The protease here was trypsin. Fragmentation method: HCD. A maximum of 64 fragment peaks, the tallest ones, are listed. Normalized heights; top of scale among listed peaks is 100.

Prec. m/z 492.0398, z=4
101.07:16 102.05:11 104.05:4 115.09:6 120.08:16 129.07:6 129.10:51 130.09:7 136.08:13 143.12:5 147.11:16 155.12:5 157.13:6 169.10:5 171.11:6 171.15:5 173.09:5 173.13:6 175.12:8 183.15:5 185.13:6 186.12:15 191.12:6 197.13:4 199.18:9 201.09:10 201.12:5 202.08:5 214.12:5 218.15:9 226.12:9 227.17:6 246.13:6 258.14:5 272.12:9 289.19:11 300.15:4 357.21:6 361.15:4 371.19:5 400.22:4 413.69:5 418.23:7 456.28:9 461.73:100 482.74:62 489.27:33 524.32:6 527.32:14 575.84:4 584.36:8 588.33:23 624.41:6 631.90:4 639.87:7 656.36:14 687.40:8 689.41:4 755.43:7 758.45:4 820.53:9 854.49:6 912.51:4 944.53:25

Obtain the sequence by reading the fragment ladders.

The 4+ precursor ion, m/z 492.0398, has neutral mass 1964.130 Da.

For the y series, read from the C-terminus and start from water plus a proton (19.018):
y1 147.11: +128.09 = K
y2 218.15: +71.04 = A
y3 289.19: +71.04 = A
y4 418.23: +129.04 = E
y5 489.27: +71.04 = A
y6 588.33: +99.06 = V
y7 687.40: +99.07 = V
y9 912.51: +225.11 = a gap that fits P + Q (order open)
From the end of the y ladder to the whole peptide (MH+): 1052.63 = an unread stretch

b series | from N-terminus | start H+ (1.007):
b2 258.14: +257.13 = a gap that fits A + W, or E + K, or R + T (order open)
b3 357.21: +99.07 = V
b4 456.28: +99.07 = V
b5 527.32: +71.04 = A
b6 656.36: +129.04 = E
b7 755.43: +99.07 = V
b8 854.49: +99.06 = V

Across the two ladders, b 854.49 to the complement of y 912.51: 199.14 = a gap that fits A + K (order open)

So far the sequence reads {257.13}VVAEVV{199.14}{225.11}VVAEAAK, with masses in place of the unread parts.

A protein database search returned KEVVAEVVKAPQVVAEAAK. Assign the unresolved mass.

257.13 = KE (calculated 257.138)
199.14 = KA (calculated 199.132)
225.11 = PQ (calculated 225.111)
Total: 1964.131 Da calculated, 1964.130 Da from the precursor.

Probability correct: 0.99
Labelled peaks: Q immonium at 101.07 | E immonium at 102.05 | y_1-H2O at 129.10 | y_1-NH3 at 130.09 | y_1 at 147.11 | y_2-NH3 at 201.12 | y_2 at 218.15 | b_2 at 258.14 | int. AEA at 272.12 | y_3 at 289.19 | int. VAE at 300.15 | b_3 at 357.21 | int. VAEA at 371.19 | y_4-H2O at 400.22 | y_4 at 418.23 | b_4 at 456.28 | y_5 at 489.27 | b_5 at 527.32 | b_11^2 at 575.84 | y_6 at 588.33 | b_12^2 at 639.87 | b_6 at 656.36 | y_7 at 687.40 | b_13^2 at 689.41 | b_7 at 755.43 | b_8 at 854.49 | y_9 at 912.51